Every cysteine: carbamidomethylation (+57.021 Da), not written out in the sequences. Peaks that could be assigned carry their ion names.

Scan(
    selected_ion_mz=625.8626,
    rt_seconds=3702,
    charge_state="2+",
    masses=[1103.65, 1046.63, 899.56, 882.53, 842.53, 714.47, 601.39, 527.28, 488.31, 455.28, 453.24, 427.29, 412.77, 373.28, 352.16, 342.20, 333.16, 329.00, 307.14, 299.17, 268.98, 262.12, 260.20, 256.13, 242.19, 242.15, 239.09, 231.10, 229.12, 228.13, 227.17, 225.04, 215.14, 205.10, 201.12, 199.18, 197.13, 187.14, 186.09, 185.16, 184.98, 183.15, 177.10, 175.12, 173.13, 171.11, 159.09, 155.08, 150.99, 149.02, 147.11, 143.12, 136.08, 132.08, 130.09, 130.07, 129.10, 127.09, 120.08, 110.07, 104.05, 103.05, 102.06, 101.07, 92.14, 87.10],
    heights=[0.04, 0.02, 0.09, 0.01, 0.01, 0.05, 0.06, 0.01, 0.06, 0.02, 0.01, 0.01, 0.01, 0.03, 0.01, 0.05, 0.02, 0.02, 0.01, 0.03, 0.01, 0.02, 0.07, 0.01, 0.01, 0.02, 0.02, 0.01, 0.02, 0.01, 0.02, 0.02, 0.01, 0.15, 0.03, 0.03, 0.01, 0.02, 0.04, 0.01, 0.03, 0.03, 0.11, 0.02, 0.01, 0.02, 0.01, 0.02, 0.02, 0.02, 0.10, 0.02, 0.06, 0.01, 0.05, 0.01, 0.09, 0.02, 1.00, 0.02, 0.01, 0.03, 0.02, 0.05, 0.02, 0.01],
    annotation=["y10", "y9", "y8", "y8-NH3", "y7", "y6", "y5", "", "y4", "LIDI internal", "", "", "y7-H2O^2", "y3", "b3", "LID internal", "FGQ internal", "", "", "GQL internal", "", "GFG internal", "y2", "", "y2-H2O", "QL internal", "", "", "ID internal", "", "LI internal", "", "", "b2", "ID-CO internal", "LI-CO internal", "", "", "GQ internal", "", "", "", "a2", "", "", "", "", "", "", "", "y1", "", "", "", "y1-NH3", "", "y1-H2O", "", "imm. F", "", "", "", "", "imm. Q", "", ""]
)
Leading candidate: FGFGQLIDILK - secure, 99%
Calculated monoisotopic mass: 1249.7071 Da; Precursor error: +2.9 ppm; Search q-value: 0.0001; Source protein: Phosphate acetyltransferase (pta, C7GFE6); Position in protein: 21-31; Neutral mass: 1249.711 Da; Residues the ladder does not order: none

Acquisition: Material from Roseburia intestinalis L1-82 was analysed. Digested with trypsin. MS2 spectra: HCD, acquired on Q Exactive.